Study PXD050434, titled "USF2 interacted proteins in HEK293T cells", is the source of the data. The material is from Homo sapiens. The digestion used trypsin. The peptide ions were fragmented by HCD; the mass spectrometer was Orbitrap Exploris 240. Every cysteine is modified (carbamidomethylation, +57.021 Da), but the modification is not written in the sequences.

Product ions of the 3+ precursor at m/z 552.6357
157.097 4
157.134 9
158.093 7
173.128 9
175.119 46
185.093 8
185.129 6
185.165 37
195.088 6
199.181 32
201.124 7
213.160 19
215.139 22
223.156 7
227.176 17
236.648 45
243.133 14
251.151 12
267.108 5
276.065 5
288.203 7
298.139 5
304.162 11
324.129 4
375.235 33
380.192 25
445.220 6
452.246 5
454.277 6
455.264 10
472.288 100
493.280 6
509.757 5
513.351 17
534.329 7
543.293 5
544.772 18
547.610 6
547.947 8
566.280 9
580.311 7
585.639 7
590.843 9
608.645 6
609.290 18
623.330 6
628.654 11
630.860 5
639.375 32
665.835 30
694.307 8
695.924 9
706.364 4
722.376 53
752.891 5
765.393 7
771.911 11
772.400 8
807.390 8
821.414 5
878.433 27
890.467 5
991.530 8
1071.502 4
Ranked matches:
  LVILEGELERAEER 99%
PTMs: none
Calculated monoisotopic mass: 1654.8890 Da
Explained intensity: 28%
Cleavages seen: 7 of 13
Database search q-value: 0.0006
Residues whose order the peaks leave open: G6-E12
Peak assignments:
  722.376 y12++
  175.119 y1+
  185.165 a2+
  665.835 y11++
  213.160 b2+
  544.772 y9++
  609.290 y10++
  771.911 y13++
  304.162 y2+
  158.093 y1-NH3+
  1071.502 y9-NH3+